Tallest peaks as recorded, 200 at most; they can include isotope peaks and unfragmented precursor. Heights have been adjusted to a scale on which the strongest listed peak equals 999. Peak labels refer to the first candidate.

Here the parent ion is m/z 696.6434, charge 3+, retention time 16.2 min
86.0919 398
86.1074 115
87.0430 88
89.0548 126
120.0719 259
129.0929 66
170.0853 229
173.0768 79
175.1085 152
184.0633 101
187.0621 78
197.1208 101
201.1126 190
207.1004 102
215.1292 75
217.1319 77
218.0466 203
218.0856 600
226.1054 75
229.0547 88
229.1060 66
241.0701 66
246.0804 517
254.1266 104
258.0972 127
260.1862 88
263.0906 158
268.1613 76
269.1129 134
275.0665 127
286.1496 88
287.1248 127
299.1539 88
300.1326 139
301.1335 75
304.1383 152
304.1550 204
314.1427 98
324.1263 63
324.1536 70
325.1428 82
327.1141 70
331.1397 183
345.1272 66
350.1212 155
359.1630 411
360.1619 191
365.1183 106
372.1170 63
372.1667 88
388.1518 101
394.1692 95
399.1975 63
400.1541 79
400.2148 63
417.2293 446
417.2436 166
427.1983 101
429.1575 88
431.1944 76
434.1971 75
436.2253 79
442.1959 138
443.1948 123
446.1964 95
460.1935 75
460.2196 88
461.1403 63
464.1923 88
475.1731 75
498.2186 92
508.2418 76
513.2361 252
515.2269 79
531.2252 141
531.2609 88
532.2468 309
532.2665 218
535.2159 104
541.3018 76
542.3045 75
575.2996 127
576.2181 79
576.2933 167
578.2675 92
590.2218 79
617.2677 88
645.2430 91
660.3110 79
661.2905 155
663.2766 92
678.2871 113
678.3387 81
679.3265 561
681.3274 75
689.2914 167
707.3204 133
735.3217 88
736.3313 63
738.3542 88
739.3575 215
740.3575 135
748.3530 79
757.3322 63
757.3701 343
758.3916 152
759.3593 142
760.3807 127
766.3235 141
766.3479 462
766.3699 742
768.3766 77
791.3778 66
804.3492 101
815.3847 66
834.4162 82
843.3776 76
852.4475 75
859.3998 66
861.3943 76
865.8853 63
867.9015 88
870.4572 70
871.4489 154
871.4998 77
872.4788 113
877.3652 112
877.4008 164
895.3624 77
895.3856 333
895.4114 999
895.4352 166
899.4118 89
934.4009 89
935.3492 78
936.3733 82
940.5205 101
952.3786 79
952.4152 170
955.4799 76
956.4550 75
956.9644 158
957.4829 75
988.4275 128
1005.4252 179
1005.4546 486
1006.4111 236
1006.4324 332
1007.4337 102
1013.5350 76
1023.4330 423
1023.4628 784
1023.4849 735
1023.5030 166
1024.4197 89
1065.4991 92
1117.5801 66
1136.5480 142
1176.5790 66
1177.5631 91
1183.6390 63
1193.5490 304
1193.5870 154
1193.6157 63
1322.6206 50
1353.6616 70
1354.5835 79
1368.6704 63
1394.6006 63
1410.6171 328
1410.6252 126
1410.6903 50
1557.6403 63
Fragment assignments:
895.4114: y7
766.3699: y6
1023.4849: y8
1005.4546: y8-H2O
895.3856: b8
1006.4324: y8-NH3
1193.5490: b11
532.2665: y4
952.4152: b9
417.2436: y3
877.4008: y7-H2O
661.2905: b6-NH3
1193.5870: y10
1136.5480: y9
1410.6252: y12
877.3652: b8-H2O
1007.4337: y8-NH3 13C
1065.4991: b10
934.4009: b9-H2O
531.2609: b5
286.1496: y2-H2O
460.2196: b4
678.3387: b6
660.3110: b6-H2O
748.3530: y6-H2O
400.2148: y3-NH3
Possible identities:
  NMITAFGC[+57.0215]GIQESFDIER, near certain
Modified residues: carbamidomethylation on C8 | Formula: C89H138N24O30S2 | Precursor mass error: -17.6 ppm | Share of listed intensity explained: 24% | Backbone bonds with an ion: 10 of 17 | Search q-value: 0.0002 | Taxon: Helicobacter pylori | Measured neutral mass: 2086.908 Da | Order not shown by the fragments: N1-T4, G7-C8, S13-F14, I16-R18

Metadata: Experimental condition: organism: Helicobacter pylori. Cleaved with trypsin.